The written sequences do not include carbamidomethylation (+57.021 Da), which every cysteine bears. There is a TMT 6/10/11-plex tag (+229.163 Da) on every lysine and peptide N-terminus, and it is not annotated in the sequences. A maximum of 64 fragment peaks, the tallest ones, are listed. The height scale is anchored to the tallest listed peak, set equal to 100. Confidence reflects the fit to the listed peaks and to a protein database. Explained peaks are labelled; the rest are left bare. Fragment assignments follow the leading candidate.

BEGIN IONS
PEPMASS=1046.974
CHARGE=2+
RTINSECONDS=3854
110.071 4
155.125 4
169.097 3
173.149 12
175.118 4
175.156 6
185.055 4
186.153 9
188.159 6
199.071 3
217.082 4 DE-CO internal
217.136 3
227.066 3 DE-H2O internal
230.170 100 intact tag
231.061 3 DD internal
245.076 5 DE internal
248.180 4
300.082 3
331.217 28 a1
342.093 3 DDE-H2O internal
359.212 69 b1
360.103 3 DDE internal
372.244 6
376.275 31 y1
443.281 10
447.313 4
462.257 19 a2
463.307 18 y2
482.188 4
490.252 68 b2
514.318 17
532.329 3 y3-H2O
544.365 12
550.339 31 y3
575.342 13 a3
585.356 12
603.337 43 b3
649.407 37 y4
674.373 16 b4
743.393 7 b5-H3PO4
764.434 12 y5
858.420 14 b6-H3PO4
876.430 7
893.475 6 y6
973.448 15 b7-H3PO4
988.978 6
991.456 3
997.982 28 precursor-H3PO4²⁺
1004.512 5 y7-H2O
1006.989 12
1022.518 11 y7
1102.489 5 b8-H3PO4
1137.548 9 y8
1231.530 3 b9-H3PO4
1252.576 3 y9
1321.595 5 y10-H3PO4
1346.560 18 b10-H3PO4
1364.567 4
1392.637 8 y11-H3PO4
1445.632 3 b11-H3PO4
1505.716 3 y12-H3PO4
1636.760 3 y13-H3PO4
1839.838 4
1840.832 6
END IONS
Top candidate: EMLAS(+79.97)DDEEDVSSK
Probability correct: 99%
Modified residues: phosphorylation on S5; Theoretical neutral mass: 2091.9325 Da; Matched intensity: 79%; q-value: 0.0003

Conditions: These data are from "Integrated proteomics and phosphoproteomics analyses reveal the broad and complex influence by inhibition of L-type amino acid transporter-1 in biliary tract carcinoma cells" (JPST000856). This sample is of Homo sapiens origin. Recorded for this sample: strain: HuCCT1; material: biliary tract cancer cells; extract: IMAC phosphopeptide enrichment. The proteins were cleaved with trypsin. Analysis was carried out on Q Exactive.